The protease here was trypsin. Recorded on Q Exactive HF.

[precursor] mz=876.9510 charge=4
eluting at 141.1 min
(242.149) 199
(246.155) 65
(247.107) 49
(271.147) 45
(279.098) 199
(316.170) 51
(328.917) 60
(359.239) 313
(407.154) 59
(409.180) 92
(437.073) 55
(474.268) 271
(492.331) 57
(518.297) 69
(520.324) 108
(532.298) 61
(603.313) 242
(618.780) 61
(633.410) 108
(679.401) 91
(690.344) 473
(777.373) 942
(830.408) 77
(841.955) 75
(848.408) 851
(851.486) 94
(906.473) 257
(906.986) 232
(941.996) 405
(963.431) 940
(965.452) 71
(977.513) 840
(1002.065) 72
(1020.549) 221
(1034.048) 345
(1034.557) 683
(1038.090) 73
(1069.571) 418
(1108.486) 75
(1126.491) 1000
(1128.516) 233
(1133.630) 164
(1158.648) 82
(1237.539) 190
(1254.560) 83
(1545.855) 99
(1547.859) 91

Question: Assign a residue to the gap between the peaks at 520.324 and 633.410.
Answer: Observed 113.086, residue mass 113.084, matched to leucine or isoleucine (L/I).

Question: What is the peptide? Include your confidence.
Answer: ILGVHIM[Oxidation]APNAGELIHEAAIALQYDASSEDIAR [99%]

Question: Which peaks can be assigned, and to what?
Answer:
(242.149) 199 [int(LQ)]
(246.155) 65 [y2]
(247.107) 49 [unknown]
(271.147) 45 [unknown]
(279.098) 199 [int(YD)]
(316.170) 51 [unknown]
(328.917) 60 [unknown]
(359.239) 313 [y3]
(407.154) 59 [int(QYD)]
(409.180) 92 [int(HEAA)]
(437.073) 55 [unknown]
(474.268) 271 [y4]
(492.331) 57 [a5]
(518.297) 69 [unknown]
(520.324) 108 [b5]
(532.298) 61 [unknown]
(603.313) 242 [y5]
(618.780) 61 [y11-H2O++]
(633.410) 108 [b6]
(679.401) 91 [unknown]
(690.344) 473 [y6]
(777.373) 942 [y7]
(830.408) 77 [y8-H2O]
(841.955) 75 [b16++]
(848.408) 851 [y8]
(851.486) 94 [b8]
(906.473) 257 [b17++]
(906.986) 232 [unknown]
(941.996) 405 [b18++]
(963.431) 940 [y9]
(965.452) 71 [unknown]
(977.513) 840 [b19++]
(1002.065) 72 [unknown]
(1020.549) 221 [unknown]
(1034.048) 345 [b20++]
(1034.557) 683 [b20++ M+1]
(1038.090) 73 [unknown]
(1069.571) 418 [b21++]
(1108.486) 75 [y10-H2O]
(1126.491) 1000 [y10]
(1128.516) 233 [unknown]
(1133.630) 164 [b11]
(1158.648) 82 [unknown]
(1237.539) 190 [y11-NH3]
(1254.560) 83 [y11]
(1545.855) 99 [b15]
(1547.859) 91 [unknown]

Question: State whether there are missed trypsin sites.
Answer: Zero.